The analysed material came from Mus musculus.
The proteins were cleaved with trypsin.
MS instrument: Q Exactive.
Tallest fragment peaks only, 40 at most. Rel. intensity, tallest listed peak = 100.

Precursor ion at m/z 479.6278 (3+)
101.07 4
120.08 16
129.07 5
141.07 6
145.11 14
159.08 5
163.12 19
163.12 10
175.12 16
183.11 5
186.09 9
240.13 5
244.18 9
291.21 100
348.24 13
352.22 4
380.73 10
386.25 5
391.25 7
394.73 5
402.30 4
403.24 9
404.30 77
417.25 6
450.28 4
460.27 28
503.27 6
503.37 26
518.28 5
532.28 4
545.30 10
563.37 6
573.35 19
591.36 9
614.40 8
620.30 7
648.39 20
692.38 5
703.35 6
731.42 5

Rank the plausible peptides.
(+144.10)-VFSLGTGQVIK(+144.10) - 0.99

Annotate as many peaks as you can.
y1 +K(+144.10) (291.21) | y2 +I (404.30) | y3 +V (503.37) | b1 +(+144.10)-V (244.18) | b2 +F (391.25) | b4 +SL (591.36) | b5 +G (648.39) | y4-NH3 (614.40) | b3-H2O (460.27) | b4-H2O (573.35) | b6-H2O (731.42) | a3 (450.28) | a4 (563.37) | int GT-H2O (141.07) | int GT (159.08) | int GQ (186.09) | immonium Q (101.07) | immonium F (120.08) | intact tag (145.11)